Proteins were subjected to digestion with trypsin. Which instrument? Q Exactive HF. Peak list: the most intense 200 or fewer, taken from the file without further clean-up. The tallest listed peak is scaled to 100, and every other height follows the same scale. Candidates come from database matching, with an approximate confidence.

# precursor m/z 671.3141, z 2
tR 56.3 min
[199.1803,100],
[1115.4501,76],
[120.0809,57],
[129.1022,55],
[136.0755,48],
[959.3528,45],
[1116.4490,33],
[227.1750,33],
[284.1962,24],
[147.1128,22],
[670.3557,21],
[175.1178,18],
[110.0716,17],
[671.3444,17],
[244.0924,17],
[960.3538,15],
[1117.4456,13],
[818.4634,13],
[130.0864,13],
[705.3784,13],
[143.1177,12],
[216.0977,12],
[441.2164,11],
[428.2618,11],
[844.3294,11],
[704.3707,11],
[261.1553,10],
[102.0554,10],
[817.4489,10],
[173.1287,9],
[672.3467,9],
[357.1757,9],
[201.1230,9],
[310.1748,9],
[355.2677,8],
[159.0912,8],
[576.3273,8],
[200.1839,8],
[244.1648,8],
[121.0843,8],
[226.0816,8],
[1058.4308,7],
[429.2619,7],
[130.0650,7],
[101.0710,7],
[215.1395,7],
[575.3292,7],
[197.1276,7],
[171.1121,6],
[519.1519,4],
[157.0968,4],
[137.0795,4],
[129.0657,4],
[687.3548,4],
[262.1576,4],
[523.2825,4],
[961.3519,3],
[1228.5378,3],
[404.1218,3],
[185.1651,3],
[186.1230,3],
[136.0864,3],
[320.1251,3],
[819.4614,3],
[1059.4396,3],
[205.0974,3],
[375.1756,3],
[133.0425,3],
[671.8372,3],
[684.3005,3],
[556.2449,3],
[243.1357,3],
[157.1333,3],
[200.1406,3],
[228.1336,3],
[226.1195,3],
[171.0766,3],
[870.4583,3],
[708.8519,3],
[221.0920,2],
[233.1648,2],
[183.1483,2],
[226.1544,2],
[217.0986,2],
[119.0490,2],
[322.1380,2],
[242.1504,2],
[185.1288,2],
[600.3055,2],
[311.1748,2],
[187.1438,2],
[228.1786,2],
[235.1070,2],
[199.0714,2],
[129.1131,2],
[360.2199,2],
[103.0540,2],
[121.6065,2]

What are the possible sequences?
LLGVDC[Carbamidomethyl]QDMYK - 0.99

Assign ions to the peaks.
101.0710 immonium Q, 129.1022 y1-H2O+, 130.0864 y1-NH3+, 133.0425 immonium C(cam), 136.0755 immonium Y, 137.0795 immonium Y isotope, 143.1177 internal-LG-CO, 147.1128 y1+, 157.0968 internal-GV, 171.1121 internal-LG, 199.1803 a2+, 200.1839 a2+ isotope, 216.0977 internal-QD-CO, 217.0986 internal-QD-CO isotope, 227.1750 b2+, 228.1786 b2+ isotope, 244.0924 internal-QD, 284.1962 b3+, 310.1748 y2+, 311.1748 y2+ isotope, 404.1218 internal-DC[Carbamidomethyl]Q, 441.2164 y3+, 519.1519 internal-DC[Carbamidomethyl]QD, 556.2449 y4+, 684.3005 y5+, 844.3294 y6+, 959.3528 y7+, 960.3538 y7+ isotope, 961.3519 y7+ 2nd isotope, 1058.4308 y8+, 1059.4396 y8+ isotope, 1115.4501 y9+, 1116.4490 y9+ isotope, 1117.4456 y9+ 2nd isotope, 1228.5378 y10+

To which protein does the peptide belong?
Myosin heavy chain, muscle (A0A7M7PYU5), residues 387 to 397; the same sequence is also encoded elsewhere (other genes: 29).